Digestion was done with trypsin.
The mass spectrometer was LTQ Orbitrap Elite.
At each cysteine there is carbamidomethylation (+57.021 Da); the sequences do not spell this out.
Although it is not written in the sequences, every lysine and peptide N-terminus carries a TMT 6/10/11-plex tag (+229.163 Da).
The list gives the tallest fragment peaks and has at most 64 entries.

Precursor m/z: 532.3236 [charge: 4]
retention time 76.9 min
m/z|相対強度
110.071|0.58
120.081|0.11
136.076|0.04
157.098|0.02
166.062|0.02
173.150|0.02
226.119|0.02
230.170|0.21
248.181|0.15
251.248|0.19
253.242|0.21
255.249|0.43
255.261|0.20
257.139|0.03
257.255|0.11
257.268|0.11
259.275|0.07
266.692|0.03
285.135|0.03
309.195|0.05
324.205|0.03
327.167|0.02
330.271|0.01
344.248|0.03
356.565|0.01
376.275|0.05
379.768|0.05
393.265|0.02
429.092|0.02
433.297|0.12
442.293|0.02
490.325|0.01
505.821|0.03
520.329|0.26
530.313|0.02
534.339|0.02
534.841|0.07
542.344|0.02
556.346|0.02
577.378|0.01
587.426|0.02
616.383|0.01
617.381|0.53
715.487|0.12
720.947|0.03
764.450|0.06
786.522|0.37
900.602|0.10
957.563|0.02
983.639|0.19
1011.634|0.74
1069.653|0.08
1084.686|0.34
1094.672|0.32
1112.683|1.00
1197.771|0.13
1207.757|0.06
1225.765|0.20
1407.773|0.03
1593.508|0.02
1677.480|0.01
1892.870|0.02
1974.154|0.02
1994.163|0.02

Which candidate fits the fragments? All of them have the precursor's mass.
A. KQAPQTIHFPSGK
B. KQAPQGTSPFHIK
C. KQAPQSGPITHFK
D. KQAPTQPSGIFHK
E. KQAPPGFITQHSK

The answer is A. Totals of matched b and y ions: 13 for A, 8 for B, 6 for C, 6 for D and 5 for E.

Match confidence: confident
Assigned peaks:
376.275 y1 +K
433.297 y2 +G
520.329 y3 +S
617.381 y4 +P
309.195 y4++
764.450 y5 +F
587.426 b1 +K
715.487 b2 +Q
786.522 b3 +A
442.293 b4++ +P
1011.634 b5 +Q
1112.683 b6 +T
1225.765 b7 +I
1094.672 b6-H2O
1207.757 b7-H2O
983.639 a5
1084.686 a6
1197.771 a7
226.119 internal-PQ
257.139 internal-HF-CO
285.135 internal-HF
327.167 internal-PQT
110.071 imm. H
120.081 imm. F
230.170 intact tag